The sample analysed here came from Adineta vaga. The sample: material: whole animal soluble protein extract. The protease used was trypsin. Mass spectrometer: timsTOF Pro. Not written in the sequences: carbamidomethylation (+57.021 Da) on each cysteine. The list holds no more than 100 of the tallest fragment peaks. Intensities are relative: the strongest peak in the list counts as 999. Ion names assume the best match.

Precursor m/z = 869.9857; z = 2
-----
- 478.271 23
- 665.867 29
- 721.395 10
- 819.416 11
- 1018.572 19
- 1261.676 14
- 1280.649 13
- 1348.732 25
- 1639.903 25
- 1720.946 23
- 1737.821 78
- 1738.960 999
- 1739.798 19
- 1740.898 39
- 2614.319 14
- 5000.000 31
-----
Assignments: y4 478.271, y9 1018.572, y11 +FD 1280.649, y14 +FVI 1639.903, b6 721.395, b11 1261.676, b12 +S 1348.732, b12-H2O²⁺ 665.867, p 1738.960
Candidates, best first:
* VFVIFDRPTSVSMIK, 90%
Mods: none
Elemental formula: C81H131N19O21S
Precursor error: +4.6 ppm
Matched intensity: 84%